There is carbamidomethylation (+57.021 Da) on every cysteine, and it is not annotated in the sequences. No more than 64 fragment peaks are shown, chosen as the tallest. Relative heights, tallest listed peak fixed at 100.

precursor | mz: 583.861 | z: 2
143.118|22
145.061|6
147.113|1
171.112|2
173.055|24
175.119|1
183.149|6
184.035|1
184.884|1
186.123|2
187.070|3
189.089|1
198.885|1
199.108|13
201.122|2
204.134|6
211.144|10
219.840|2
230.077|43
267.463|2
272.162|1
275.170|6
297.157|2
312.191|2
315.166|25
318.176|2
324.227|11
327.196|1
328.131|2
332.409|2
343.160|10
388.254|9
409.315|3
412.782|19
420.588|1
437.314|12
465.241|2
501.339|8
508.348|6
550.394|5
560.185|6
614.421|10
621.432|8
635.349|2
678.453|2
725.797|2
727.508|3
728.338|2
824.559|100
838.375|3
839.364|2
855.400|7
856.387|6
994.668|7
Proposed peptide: [+43.0058]-EGIPLIILAGK
Assignment confidence: 0.99
Other contenders: none
PTMs: carbamylation on the N-terminus | Calculated mass: 1165.7071 Da | Share of listed intensity explained: 82% | Neutral mass: 1165.707 Da
Peak annotations:
143.118|22 "internal GI-CO"
145.061|6 "a1"
147.113|1 "y1"
171.112|2 "internal GI"
173.055|24 "b1"
175.119|1 "unassigned"
183.149|6 "internal IP-CO"
184.035|1 "unassigned"
184.884|1 "unassigned"
186.123|2 "y2-H2O"
187.070|3 "unassigned"
189.089|1 "unassigned"
198.885|1 "unassigned"
199.108|13 "unassigned"
201.122|2 "unassigned"
204.134|6 "y2"
211.144|10 "internal IP"
219.840|2 "unassigned"
230.077|43 "b2"
267.463|2 "unassigned"
272.162|1 "unassigned"
275.170|6 "y3"
297.157|2 "unassigned"
312.191|2 "unassigned"
315.166|25 "a3"
318.176|2 "unassigned"
324.227|11 "internal IPL"
327.196|1 "unassigned"
328.131|2 "unassigned"
332.409|2 "unassigned"
343.160|10 "b3"
388.254|9 "y4"
409.315|3 "unassigned"
412.782|19 "y8^2"
420.588|1 "unassigned"
437.314|12 "internal IPLI"
465.241|2 "unassigned"
501.339|8 "y5"
508.348|6 "unassigned"
550.394|5 "internal PLIIL"
560.185|6 "unassigned"
614.421|10 "y6"
621.432|8 "internal PLIILA"
635.349|2 "unassigned"
678.453|2 "unassigned"
725.797|2 "unassigned"
727.508|3 "y7"
728.338|2 "unassigned"
824.559|100 "y8"
838.375|3 "unassigned"
839.364|2 "unassigned"
855.400|7 "unassigned"
856.387|6 "unassigned"
994.668|7 "y10"

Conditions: Origin (species): Homo sapiens. Sample details: strain: NB4; material: cells; medium: RPMI-1640; method: label-free nanoLC-MS/MS, Q Exactive, Top10 HCD. Proteolysis was carried out with trypsin. Tandem mass spectra were obtained by HCD.